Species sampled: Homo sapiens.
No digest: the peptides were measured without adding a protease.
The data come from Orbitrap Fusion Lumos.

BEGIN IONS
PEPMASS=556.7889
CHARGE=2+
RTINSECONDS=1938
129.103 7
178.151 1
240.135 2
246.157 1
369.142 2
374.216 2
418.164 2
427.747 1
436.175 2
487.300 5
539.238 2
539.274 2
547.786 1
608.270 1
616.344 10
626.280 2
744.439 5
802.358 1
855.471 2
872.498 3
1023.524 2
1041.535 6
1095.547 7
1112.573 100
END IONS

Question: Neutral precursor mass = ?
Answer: Computed: 1111.563 Da. Method: (m/z − 1.00728) × 2.

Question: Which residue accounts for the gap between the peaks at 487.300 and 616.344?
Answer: The spacing comes out at 129.044. That corresponds to glutamate (E), residue mass 129.043.

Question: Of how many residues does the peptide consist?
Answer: Residues: 10.

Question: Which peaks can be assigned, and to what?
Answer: 246.157 (y2) | 374.216 (y3) | 487.300 (y4) | 616.344 (y5) | 872.498 (y8) | 626.280 (b6) | 1023.524 (b9) | 855.471 (y8-17) | 427.747 (y8-18^2+) | 608.270 (b6-18) | 547.786 (precursor-18^2+) | 1112.573 (precursor)

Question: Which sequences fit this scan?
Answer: (pyro)-QEGKAELQRA, 85% or (pyro)-QEGAKELQRA, 15%
The peaks leave doubt about the order of one residue pair.

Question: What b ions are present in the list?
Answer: b6 and b9.